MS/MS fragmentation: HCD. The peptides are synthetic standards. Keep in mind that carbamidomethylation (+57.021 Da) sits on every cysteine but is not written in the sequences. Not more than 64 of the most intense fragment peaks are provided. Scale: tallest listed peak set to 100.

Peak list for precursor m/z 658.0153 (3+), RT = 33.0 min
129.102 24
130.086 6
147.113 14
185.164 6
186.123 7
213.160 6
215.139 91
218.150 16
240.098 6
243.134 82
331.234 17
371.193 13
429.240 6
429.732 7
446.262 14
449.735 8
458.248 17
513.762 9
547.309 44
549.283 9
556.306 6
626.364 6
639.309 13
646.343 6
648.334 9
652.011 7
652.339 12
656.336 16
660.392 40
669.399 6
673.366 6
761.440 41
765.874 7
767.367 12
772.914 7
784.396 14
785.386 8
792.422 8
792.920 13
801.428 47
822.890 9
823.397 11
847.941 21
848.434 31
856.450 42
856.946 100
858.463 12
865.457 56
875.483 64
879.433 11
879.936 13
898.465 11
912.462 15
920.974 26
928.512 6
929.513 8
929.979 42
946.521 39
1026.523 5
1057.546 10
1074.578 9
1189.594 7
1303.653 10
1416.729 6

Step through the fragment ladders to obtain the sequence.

Converting the precursor at m/z 658.0153 (3+) to neutral mass gives 1971.024 Da.

Reading the y ions from the C-terminus, with water plus a proton (19.018) as the start:
y1 147.113: +128.095 = K
y2 218.150: +71.037 = A
y3 331.234: +113.084 = L/I
y4 446.262: +115.028 = D
y5 547.309: +101.047 = T
y6 660.392: +113.083 = L/I
y7 761.440: +101.048 = T
y8 875.483: +114.043 = N
y9 946.521: +71.038 = A
y10 1074.578: +128.057 = Q
y12 1303.653: +229.075 = a mass that would fit D + N
y13 1416.729: +113.076 = L/I
Last y ion to MH+: 555.30 = residues not identified by this step

Take a proton (1.007) as the start and read the b series from the N-terminus:
b2 243.134: +242.127 = a mass that would fit E + L/I, or K + N
b3 371.193: +128.059 = Q
b5 556.306: +185.113 = a mass that would fit G + K
b6 669.399: +113.093 = L/I
b8 898.465: +229.066 = a mass that would fit D + N
b9 1026.523: +128.058 = Q

These singly charged ions give only part of the sequence: [242.127]Q[185.113]L[229.066]QANTLTDLAK. Mass does not tell L from I, so L stands for either.

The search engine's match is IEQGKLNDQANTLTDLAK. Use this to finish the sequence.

IE accounts for the 242.127 gap (calc. 242.127).
GK accounts for the 185.113 gap (calc. 185.116).
ND accounts for the 229.066 gap (calc. 229.070).
Whole peptide: calculated 1971.027 Da, measured 1971.024.

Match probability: 0.99
Labelled peaks: 129.10 is y(1)-H2O; 130.09 is y(1)-NH3; 147.11 is y(1); 186.12 is int(GK); 215.14 is a(2); 218.15 is y(2); 243.13 is b(2); 331.23 is y(3); 371.19 is b(3); 429.73 is y(8)-NH3^2; 446.26 is y(4); 449.74 is b(8)^2; 513.76 is b(9)^2; 547.31 is y(5); 549.28 is b(10)^2; 556.31 is b(5); 652.01 is precursor-H2O^3; 652.34 is precursor-H2O^3 isotope; 660.39 is y(6); 669.40 is b(6); 761.44 is y(7); 772.91 is y(14)^2; 792.42 is y(15)-H2O^2; 792.92 is y(15)-NH3^2; 801.43 is y(15)^2; 856.45 is y(16)-H2O^2; 856.95 is y(16)-NH3^2; 858.46 is y(8)-NH3; 865.46 is y(16)^2; 875.48 is y(8); 898.47 is b(8); 920.97 is y(17)-H2O^2; 928.51 is y(9)-H2O; 929.98 is y(17)^2; 946.52 is y(9); 1026.52 is b(9); 1057.55 is y(10)-NH3; 1074.58 is y(10); 1303.65 is y(12); 1416.73 is y(13)